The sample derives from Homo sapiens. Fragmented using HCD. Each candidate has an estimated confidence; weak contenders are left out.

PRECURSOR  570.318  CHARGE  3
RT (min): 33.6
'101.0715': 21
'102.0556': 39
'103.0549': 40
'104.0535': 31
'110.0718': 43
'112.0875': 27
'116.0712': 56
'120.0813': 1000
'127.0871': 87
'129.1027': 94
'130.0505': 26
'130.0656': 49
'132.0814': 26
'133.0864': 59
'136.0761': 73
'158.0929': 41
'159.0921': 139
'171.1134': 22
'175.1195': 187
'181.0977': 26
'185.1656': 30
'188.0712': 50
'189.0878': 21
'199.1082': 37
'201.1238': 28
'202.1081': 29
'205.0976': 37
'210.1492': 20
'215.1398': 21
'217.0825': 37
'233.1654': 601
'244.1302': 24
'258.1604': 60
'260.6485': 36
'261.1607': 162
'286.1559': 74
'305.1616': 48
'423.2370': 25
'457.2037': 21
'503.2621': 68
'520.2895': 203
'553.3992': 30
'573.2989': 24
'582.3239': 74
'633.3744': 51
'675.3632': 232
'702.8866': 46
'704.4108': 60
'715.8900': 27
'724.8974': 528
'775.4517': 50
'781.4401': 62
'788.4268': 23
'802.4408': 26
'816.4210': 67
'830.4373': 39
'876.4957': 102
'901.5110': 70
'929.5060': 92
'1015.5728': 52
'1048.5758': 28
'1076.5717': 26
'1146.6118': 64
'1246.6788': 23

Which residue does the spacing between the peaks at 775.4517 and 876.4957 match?
The interval measures 101.0440 and matches threonine (T), residue mass 101.0477.

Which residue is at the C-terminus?
Residue: arginine (R).

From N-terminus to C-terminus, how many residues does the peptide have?
14 residues in total.

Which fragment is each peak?
175.12 is y1, 423.24 is y3, 520.29 is y4, 260.65 is y4^2+, 633.37 is y5, 704.41 is y6, 775.45 is y7, 876.50 is y8, 582.32 is y10^2+, 675.36 is y11^2+, 724.90 is y12^2+, 781.44 is y13^2+, 261.16 is b2, 1076.57 is b9, 158.09 is y1-17, 305.16 is y2-17, 1015.57 is y9-17, 1146.61 is y10-17, 715.89 is y12-18^2+, 816.42 is b6-17, 233.17 is a2, 1048.58 is a9, 171.11 is int(PT-28), 181.10 is int(PT-18), 199.11 is int(PT), 244.13 is int(TAA), 258.16 is int(VW-28), 286.16 is int(VW), 573.30 is int(VWMR), 104.05 is immonium M, 112.09 is immonium R-17, 120.08 is immonium F, 159.09 is immonium W

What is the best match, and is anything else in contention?
  FIVWMRTAALPTFR, firm

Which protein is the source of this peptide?
Cell cycle control protein 50A (TMEM30A, Q9NV96), residues 257 to 270.